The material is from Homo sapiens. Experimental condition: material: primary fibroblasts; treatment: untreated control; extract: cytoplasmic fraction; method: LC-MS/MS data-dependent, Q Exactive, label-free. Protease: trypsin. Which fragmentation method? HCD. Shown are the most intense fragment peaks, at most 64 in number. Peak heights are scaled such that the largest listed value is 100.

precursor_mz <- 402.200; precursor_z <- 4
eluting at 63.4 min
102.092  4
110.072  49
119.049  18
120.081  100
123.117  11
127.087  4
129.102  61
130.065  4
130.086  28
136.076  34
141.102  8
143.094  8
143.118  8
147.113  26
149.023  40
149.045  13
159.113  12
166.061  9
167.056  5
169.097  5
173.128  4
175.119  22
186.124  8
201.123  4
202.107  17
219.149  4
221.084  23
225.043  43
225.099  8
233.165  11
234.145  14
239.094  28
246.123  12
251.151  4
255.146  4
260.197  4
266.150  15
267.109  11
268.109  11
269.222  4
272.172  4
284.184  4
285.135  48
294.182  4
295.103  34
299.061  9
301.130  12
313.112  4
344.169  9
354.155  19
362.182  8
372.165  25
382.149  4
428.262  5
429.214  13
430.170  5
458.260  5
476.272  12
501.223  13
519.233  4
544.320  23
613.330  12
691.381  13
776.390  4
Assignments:
ion	m/z
Imm-H	110.072
Imm-F	120.081
y1-H2O	129.102
y1-NH3	130.086
Imm-Y	136.076
y1	147.113
internal-LS-CO	173.128
internal-LS	201.123
internal-HS	225.099
y2	234.145
internal-HE	267.109
b2	285.135
internal-YH	301.130
a3	344.169
b3-H2O	354.155
b3	372.165
internal-YHE	430.170
y4-H2O	458.260
y4	476.272
b4-H2O	501.223
b4	519.233
y5	613.330
y6	776.390
Proposed sequence: FHSFPN(deam)VYHELSK (0.65); or FHSFPNVYHELSK selected as M+1 (0.35)
Species: Homo sapiens; Precursor neutral mass: 1604.771 Da